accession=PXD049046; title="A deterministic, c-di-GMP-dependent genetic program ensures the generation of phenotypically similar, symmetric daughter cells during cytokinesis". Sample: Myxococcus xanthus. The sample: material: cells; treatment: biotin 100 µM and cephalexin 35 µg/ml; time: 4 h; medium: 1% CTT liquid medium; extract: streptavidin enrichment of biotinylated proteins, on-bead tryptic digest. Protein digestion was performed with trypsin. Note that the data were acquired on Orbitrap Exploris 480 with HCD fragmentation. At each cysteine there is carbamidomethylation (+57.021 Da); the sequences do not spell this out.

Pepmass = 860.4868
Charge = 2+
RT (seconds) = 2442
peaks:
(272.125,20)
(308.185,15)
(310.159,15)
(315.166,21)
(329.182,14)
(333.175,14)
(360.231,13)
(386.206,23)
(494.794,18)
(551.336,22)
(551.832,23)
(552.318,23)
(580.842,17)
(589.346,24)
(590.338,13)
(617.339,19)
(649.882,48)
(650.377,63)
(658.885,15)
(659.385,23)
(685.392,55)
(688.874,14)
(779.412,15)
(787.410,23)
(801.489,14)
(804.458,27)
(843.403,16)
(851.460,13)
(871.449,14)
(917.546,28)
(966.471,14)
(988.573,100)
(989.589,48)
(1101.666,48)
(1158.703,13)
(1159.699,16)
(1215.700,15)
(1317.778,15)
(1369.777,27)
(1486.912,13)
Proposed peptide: TLPHLLELALGGTAVGTG - 0.90
Modifications: none | Chemical formula: C77H130N20O24 | Error: +1.4 ppm | Intensity explained: 54% | Bonds covered: 8 of 17 | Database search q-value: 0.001 | Source protein: Fumarate hydratase class II (fumC, P95331) | Location: 220-237 | Taxon: Myxococcus xanthus | Order not fixed by the main ion series: T1-E7, V15-G18
Ions assigned: {"y4-H2O": 315.166, "LGGT internal": 329.182, "y4": 333.175, "y5-H2O": 386.206, "b9^2": 494.794, "b10^2": 551.336, "b13-H2O^2": 649.882, "b13^2": 658.885, "b13^2 isotope": 659.385, "b14-H2O^2": 685.392, "b7": 804.458, "b8": 917.546, "b9": 988.573, "b10": 1101.666, "b11": 1158.703, "b11 isotope": 1159.699, "b12": 1215.700, "b14-H2O": 1369.777}